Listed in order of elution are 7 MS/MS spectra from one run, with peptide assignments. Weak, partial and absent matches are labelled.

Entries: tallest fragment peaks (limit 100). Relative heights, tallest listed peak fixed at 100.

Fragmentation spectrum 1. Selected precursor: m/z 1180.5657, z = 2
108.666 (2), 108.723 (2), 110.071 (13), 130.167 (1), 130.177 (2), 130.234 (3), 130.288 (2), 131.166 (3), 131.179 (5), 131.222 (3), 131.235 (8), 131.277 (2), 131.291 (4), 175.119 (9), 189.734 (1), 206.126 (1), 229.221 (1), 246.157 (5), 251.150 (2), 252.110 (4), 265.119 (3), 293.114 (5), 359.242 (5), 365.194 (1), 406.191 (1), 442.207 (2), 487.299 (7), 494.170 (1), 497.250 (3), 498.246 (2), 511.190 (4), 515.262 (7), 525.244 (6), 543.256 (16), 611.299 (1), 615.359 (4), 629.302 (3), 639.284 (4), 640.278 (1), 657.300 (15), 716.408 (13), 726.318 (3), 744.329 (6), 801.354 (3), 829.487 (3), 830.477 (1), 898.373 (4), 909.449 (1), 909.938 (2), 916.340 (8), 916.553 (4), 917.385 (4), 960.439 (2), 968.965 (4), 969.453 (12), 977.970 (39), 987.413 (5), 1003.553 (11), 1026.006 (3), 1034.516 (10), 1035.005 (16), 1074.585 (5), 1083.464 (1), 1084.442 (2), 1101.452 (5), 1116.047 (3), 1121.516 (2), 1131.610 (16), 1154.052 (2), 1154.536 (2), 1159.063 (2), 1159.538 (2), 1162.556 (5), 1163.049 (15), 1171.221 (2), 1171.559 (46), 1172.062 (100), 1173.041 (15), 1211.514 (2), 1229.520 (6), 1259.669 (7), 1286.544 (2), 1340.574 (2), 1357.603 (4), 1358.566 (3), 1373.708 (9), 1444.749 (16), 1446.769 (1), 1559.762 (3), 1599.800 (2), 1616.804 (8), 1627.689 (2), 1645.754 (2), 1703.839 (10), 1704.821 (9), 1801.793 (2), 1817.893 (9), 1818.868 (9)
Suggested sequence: EYIHNSGDANQGASSITQQLAR - 0.50; or EYLHNSGDANQGASSITQQLAR - 0.50
Ion assignments, assuming the first: imm(H) (110.071); y1 (175.119); y2 (246.157); internal-IH (251.150); internal-HN (252.110); a2 (265.119); b2 (293.114); y3 (359.242); internal-IHN (365.194); b3 (406.191); y4 (487.299); a4 (515.262); b4-H2O (525.244); b4 (543.256); y5 (615.359); a5 (629.302); b5-H2O (639.284); b5-NH3 (640.278); b5 (657.300); y6 (716.408); b6-H2O (726.318); b6 (744.329); b7 (801.354); y7 (829.487); b8-H2O (898.373); y18(2+) (909.449); y19-H2O(2+) (968.965); y19-NH3(2+) (969.453); y19(2+) (977.970); b9 (987.413); y9 (1003.553); y20-NH3(2+) (1026.006); y20(2+) (1034.516); y10 (1074.585); b10-H2O (1083.464); b10-NH3 (1084.442); b10 (1101.452); y21(2+) (1116.047); y11 (1131.610); parent-H2O(2+) (1171.559); parent-NH3(2+) (1172.062); b11-H2O (1211.514); b11 (1229.520); y12 (1259.669); b12 (1286.544); b13-NH3 (1340.574); y13 (1373.708); y14 (1444.749); y15 (1559.762); y16-NH3 (1599.800); y16 (1616.804); b16-NH3 (1627.689); y17 (1703.839); y18 (1817.893)

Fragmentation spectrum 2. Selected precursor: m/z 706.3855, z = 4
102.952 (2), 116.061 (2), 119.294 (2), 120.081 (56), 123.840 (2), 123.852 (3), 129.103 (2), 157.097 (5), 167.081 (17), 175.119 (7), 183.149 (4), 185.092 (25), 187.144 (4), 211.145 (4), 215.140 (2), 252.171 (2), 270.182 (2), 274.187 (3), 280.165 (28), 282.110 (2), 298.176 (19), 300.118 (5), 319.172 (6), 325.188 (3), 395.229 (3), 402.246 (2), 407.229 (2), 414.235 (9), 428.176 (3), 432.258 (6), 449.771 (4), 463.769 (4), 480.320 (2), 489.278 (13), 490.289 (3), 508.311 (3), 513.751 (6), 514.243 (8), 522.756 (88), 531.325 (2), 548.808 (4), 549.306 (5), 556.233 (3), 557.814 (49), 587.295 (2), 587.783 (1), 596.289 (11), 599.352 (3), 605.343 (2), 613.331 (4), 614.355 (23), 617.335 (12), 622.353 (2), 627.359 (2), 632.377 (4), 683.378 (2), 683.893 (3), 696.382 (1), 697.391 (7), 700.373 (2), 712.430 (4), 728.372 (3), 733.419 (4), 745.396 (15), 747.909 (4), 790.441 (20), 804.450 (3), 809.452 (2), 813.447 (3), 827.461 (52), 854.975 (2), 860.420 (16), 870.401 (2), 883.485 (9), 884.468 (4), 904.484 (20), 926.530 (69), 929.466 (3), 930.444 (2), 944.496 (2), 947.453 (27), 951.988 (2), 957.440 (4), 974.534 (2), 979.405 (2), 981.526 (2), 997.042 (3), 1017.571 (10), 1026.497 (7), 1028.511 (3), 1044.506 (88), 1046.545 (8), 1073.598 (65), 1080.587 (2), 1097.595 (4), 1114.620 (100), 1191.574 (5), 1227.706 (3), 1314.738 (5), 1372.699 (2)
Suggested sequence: IGVM[+15.9949]VGSGIGGLGTLESQHATLLSKGPAR - 0.90
Elemental formula: C121H208N36O39S | Precursor error: +0.3 ppm | Bonds covered: 8 of 28 | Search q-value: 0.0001
Ion assignments: y1 (175.119); b3-H2O (252.171); b3 (270.182); y14(2+) (747.909); y15(2+) (804.450); y16(2+) (854.975); y17(2+) (883.485); b11 (944.496); y20(2+) (997.042); y22-NH3(2+) (1073.598)
Probable co-eluting peptide: TIDRIIDVFPSDQQSQVR (3+), giving b2 (215.140); y2 (274.187); y3 (402.246); y4 (489.278); b5 (599.352); y5 (617.335); y6 (745.396); b7 (827.461); y7 (860.420); b8 (926.530); y8 (947.453); y9 (1044.506); y10 (1191.574)

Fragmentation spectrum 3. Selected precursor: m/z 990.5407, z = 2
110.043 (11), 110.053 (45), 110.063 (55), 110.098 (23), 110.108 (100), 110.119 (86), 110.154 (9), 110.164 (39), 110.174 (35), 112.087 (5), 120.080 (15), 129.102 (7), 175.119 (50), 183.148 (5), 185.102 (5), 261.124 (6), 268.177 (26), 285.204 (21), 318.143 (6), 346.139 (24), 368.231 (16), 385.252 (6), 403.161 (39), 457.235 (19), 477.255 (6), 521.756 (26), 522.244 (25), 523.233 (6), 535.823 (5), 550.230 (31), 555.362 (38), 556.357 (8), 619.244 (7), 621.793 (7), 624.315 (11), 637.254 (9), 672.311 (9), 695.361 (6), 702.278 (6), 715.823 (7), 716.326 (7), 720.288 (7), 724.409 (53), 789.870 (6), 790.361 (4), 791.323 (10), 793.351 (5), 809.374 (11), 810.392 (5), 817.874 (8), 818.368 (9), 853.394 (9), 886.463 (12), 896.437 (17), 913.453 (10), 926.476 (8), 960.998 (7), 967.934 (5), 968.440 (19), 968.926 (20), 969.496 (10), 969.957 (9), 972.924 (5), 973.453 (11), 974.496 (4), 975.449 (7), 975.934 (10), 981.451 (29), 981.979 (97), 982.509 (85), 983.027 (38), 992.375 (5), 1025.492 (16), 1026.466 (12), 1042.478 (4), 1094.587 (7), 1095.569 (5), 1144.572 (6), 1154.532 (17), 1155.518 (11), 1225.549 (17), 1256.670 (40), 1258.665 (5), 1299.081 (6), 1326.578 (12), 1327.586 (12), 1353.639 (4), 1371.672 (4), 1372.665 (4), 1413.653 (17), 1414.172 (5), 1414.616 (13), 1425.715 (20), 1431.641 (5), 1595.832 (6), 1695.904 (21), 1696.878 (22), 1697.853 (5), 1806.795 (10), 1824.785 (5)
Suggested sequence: KRPLNDLQEMAEGLPIR - 0.99
Elemental formula: C85H146N26O26S | Precursor error: +2.3 ppm | Bonds covered: 8 of 16 | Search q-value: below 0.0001
Ion assignments: imm(R-NH3) (112.087); y1 (175.119); b2-NH3 (268.177); b2 (285.204); y3-NH3 (368.231); y3 (385.252); y5 (555.362); b6 (724.409); y16(2+) (926.476); b9 (1094.587); y11 (1256.670); y12 (1371.672); y12 13C (1372.665); b12 (1425.715); b14 (1595.832); y15 (1695.904)

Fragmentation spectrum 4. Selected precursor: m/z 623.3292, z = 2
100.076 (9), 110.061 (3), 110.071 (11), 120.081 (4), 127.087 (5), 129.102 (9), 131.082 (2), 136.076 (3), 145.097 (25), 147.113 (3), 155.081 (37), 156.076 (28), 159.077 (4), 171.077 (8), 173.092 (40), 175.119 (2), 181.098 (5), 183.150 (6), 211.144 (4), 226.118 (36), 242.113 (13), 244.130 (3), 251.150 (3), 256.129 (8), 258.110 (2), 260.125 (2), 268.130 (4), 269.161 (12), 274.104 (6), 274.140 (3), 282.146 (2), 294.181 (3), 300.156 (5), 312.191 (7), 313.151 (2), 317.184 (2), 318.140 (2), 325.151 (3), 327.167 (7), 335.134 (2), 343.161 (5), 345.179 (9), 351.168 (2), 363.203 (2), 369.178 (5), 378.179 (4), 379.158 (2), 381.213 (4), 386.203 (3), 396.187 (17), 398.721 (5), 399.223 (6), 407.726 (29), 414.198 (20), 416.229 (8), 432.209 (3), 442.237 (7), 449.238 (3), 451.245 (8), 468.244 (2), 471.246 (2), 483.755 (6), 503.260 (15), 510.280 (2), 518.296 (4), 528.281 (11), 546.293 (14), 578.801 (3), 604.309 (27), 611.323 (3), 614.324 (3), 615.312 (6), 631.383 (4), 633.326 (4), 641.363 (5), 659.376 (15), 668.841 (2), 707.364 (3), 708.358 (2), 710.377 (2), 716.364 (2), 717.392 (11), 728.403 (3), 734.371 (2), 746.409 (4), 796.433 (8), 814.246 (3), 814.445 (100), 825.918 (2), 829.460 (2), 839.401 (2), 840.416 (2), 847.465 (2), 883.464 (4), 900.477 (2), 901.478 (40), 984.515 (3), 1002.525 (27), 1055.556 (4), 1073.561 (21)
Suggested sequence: ATATSPLTSFLH - 0.99
Elemental formula: C56H88N14O18 | Precursor error: +3.0 ppm | Bonds covered: 10 of 11 | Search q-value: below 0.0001
Ion assignments: imm(H) (110.071); imm(F) (120.081); a2 (145.097); b2-H2O (155.081); y1 (156.076); b2 (173.092); internal-PL-CO (183.150); internal-PL (211.144); b3-H2O (226.118); internal-ATS-H2O (242.113); b3 (244.130); y2-H2O (251.150); internal-TAT-H2O (256.129); internal-ATS (260.125); y2 (269.161); internal-TAT (274.140); internal-PLT-H2O (294.181); internal-PLT (312.191); a4 (317.184); b4-H2O (327.167); b4 (345.179); y7-H2O(2+) (398.721); internal-TSPL (399.223); y7(2+) (407.726); b5-H2O (414.198); y3 (416.229); b5 (432.209); y8-H2O(2+) (442.237); internal-LTSF (449.238); y8(2+) (451.245); y4 (503.260); y10-H2O(2+) (528.281); internal-PLTSF (546.293); y11-H2O(2+) (578.801); y5 (604.309); parent-H2O(2+) (614.324); internal-PLTSFL (659.376); y6 (717.392); y7-H2O (796.433); y7 (814.445); y8-H2O (883.464); y8 (901.478); y9-H2O (984.515); y9 (1002.525); y10-H2O (1055.556); y10 (1073.561)

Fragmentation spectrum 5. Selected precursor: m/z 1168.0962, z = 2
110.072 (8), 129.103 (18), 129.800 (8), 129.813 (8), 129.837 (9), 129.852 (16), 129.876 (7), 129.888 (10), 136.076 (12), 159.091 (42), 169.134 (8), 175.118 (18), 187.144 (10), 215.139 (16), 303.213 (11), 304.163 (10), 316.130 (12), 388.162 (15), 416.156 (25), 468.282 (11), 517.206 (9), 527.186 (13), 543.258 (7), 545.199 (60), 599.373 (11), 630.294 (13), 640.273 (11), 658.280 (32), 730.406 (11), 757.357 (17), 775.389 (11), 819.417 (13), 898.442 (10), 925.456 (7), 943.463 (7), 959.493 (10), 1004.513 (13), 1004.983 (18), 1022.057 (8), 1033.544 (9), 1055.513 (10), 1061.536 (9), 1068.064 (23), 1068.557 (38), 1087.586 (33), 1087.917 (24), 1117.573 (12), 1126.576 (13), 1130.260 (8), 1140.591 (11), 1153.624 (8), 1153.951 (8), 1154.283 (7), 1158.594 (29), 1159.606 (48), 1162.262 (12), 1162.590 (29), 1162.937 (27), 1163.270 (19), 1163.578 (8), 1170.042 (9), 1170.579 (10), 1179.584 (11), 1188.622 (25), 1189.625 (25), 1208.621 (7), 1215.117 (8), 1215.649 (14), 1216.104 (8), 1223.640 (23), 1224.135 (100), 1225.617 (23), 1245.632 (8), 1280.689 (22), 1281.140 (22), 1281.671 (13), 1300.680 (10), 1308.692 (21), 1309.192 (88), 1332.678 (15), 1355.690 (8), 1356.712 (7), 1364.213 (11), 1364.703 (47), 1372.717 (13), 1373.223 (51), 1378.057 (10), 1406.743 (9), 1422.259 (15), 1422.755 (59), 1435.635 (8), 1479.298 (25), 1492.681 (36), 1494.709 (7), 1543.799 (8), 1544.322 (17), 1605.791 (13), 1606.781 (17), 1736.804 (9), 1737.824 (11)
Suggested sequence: TLLTGLMLGCSSPEISQWDRK - 0.99
Elemental formula: C101H167N27O32S2 | Precursor error: +2.9 ppm | Bonds covered: 13 of 20 | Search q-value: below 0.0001
Ion assignments: y1-H2O (129.103); imm(W) (159.091); a2 (187.144); b2 (215.139); y2 (303.213); b5-H2O (468.282); b6 (599.373); b7 (730.406); y6 (819.417); y16(2+) (925.456); y8 (1061.536); y20(2+) (1117.573); y9-H2O (1140.591); y9 (1158.594); b12-H2O (1159.606); y10 (1245.632); y11 (1332.678); y12 (1435.635); y13 (1492.681); y14 (1605.791); y14 13C (1606.781); y15 (1736.804)

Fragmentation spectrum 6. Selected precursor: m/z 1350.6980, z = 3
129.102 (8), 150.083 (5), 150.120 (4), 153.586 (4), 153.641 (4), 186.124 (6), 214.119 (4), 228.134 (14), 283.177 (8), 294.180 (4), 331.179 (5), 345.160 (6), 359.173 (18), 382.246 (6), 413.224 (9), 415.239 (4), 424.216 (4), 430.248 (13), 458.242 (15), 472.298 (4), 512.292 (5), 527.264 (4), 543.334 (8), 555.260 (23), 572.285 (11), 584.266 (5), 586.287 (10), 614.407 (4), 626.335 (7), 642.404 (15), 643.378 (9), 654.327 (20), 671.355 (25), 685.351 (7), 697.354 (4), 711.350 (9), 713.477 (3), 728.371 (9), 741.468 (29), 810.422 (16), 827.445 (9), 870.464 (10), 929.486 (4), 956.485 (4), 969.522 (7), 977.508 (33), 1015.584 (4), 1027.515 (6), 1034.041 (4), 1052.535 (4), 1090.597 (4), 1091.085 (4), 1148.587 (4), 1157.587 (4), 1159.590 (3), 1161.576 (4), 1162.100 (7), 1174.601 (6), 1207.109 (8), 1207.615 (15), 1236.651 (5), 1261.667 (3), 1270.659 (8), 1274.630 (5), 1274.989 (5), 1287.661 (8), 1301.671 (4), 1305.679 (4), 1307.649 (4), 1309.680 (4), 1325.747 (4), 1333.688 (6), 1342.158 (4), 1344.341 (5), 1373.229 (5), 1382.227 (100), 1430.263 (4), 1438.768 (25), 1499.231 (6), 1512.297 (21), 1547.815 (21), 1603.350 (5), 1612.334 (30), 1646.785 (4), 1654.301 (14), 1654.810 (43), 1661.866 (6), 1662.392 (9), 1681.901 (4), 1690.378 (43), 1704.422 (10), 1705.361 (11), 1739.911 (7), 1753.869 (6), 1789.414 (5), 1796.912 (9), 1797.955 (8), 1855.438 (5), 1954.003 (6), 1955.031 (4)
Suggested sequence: GGLMVNVGVEAFLPGSQVDIIPPRDLNEYVGKVYEFK - 0.90
Elemental formula: C186H289N45O54S | Precursor error: -6.2 ppm | Bonds covered: 20 of 36 | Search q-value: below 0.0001
Ion assignments: y1-H2O (129.102); internal-GK (186.124); internal-VN (214.119); b3 (228.134); y2 (294.180); a4 (331.179); internal-MVN (345.160); b4 (359.173); a5 (430.248); b5 (458.242); b6-NH3 (555.260); b6 (572.285); internal-PGSQVD (584.266); y4 (586.287); b7-NH3 (654.327); b7 (671.355); y5 (685.351); b8-NH3 (711.350); b8 (728.371); b9-NH3 (810.422); b9 (827.445); y7 (870.464); b10 (956.485); y8 (969.522); y16(2+) (977.508); b11 (1027.515); y17(2+) (1034.041); y18(2+) (1090.597); b12 (1174.601); b13-NH3 (1270.659); y34(3+) (1274.989); b13 (1287.661); y23(2+) (1333.688); y24-H2O(2+) (1373.229); y24(2+) (1382.227); y25-NH3(2+) (1430.263); y25(2+) (1438.768); y26(2+) (1512.297); y27(2+) (1547.815); y28-H2O(2+) (1603.350); y28(2+) (1612.334); y29(2+) (1661.866); y30(2+) (1690.378); y31(2+) (1739.911); y32(2+) (1796.912); y16 (1954.003)

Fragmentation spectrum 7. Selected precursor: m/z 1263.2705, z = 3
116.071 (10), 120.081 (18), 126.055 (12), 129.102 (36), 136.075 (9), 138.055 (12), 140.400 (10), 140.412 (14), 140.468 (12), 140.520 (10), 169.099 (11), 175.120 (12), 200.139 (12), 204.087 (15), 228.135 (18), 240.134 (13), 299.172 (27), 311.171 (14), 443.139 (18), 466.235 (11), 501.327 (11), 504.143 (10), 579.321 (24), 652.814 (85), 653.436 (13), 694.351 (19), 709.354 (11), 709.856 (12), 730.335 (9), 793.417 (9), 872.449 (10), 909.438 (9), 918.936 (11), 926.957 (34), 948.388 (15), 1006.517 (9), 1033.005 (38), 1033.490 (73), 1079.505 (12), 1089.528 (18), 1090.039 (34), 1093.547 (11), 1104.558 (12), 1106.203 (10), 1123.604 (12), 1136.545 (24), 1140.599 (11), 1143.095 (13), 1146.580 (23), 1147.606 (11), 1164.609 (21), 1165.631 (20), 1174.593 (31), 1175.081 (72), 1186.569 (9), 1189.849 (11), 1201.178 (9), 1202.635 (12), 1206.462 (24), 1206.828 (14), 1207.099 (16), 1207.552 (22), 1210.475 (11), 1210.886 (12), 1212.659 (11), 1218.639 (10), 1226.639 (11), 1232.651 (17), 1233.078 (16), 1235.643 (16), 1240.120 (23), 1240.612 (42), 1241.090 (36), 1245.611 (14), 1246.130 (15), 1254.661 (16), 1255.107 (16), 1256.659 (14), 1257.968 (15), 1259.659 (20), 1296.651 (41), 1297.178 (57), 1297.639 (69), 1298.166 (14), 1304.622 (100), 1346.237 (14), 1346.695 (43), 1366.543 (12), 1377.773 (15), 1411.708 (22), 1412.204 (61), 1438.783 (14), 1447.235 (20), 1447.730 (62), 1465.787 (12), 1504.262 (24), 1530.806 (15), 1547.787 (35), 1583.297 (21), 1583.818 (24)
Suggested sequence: ESEDYASLAMVLMGLLPDQSGVMADANYSLDRLGR - 0.90
Elemental formula: C161H259N43O56S3 | Precursor error: -0.2 ppm | Bonds covered: 11 of 34 | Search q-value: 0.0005
Ion assignments: imm(Y) (136.075); y1 (175.120); b4-H2O (443.139); y4 (501.327); y17(2+) (926.957); b9-H2O (948.388); y19(2+) (1033.005); y20(2+) (1089.528); y20(2+) 13C (1090.039); y10-NH3 (1147.606); y10 (1164.609); y22(2+) (1174.593); y23(2+) (1240.120); y23(2+) 13C (1240.612); y24(2+) (1296.651); y26(2+) (1411.708); y26(2+) 13C (1412.204); y27(2+) (1447.235); y27(2+) 13C (1447.730)

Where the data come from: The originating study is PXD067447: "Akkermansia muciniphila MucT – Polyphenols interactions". Organism: Akkermansia muciniphila ATCC BAA-835. Experimental condition: strain: MucT (ATCC BAA-835); material: cells; medium: basal medium; treatment: vehicle control; time: 12 h. For digestion, trypsin was used. Instrument and fragmentation method: Orbitrap Exploris 480, HCD.